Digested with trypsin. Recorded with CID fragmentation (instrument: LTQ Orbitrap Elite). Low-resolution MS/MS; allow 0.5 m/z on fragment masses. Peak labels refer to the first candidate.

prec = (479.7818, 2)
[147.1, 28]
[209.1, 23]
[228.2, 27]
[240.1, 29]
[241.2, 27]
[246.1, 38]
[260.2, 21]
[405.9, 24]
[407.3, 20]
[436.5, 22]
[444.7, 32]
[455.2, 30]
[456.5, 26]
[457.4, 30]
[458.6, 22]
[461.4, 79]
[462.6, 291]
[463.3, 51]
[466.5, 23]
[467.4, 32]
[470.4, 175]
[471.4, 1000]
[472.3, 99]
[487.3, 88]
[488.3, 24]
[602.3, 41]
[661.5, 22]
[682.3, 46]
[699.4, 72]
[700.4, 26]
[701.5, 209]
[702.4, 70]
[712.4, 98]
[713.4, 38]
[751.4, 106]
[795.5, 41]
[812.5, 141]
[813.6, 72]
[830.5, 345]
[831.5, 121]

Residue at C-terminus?
Lysine [K].

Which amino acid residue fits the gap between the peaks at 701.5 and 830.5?
Spacing 129.0 -> glutamate (E), residue mass 129.0.

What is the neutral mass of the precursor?
Taking the proton mass 1.00728 off the m/z and then multiplying by 2 gives 957.549 Da.

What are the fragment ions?
- y1, 147.1
- b2-H2O, 240.1
- y2, 260.2
- b4-NH3, 455.2
- y4, 487.3
- y4+i, 488.3
- y5, 602.3
- b6-NH3, 682.3
- b6, 699.4
- b6+i, 700.4
- y6, 701.5
- y6+i, 702.4
- b7-NH3, 795.5
- b7, 812.5
- y7, 830.5
- y7+i, 831.5

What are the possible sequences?
  KEVDNIIK, secure, 99%

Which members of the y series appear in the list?
y1, y2, y4, y5, y6 and y7.

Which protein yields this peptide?
Ribonuclease Y (rny, Q18BJ3), residues 286 to 293.

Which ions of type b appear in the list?
b6 and b7.

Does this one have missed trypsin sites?
The sequence shows 1: after K1.